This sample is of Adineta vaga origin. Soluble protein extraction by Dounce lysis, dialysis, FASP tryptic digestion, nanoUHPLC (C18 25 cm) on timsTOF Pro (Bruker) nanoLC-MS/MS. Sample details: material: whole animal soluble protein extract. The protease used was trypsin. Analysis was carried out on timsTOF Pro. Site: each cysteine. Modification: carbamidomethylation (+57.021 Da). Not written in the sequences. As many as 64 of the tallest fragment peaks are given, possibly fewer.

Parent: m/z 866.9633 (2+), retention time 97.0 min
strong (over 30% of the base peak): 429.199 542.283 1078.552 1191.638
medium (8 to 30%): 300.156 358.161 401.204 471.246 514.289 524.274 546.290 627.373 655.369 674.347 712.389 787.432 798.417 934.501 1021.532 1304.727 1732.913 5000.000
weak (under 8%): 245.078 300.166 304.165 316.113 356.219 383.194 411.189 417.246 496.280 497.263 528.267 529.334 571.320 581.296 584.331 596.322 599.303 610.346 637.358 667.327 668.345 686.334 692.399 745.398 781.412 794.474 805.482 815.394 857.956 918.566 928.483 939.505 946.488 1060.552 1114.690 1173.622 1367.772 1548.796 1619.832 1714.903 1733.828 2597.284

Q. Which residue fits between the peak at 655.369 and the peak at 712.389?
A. The interval measures 57.020 and matches glycine (G), residue mass 57.021.

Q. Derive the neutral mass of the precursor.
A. Taking the proton mass 1.00728 off the m/z and then multiplying by 2 gives 1731.912 Da.

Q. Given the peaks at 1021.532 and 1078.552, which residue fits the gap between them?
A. Peak-to-peak difference 57.020; matches glycine (G), residue mass 57.021.

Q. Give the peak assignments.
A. 304.165 y2 +ER; 417.246 y3 +L; 546.290 y4 +E; 674.347 y5 +Q; 787.432 y6 +L; 934.501 y7 +F; 1021.532 y8 +S; 1078.552 y9 +G; 1191.638 y10 +L; 596.322 y10^2; 1304.727 y11 +I; 1548.796 y13 +DE; 1619.832 y14 +A; 300.156 b3 +LAD; 429.199 b4 +E; 542.283 b5 +I; 655.369 b6 +L; 712.389 b7 +G; 946.488 b9 +SF; 1060.552 y9-H2O; 1173.622 y10-H2O; 411.189 b4-H2O; 524.274 b5-H2O; 637.358 b6-H2O; 781.412 b8-H2O; 928.483 b9-H2O; 401.204 a4; 514.289 a5; 627.373 a6; 857.956 precursor-H2O^2; 1732.913 precursor; 245.078 int DE; 316.113 int ADE; 356.219 int EIL; 358.161 int DEI; 471.246 int DEIL

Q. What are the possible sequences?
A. LADEILGSFLQELER
Probability: 99%

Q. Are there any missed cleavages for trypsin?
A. No, none.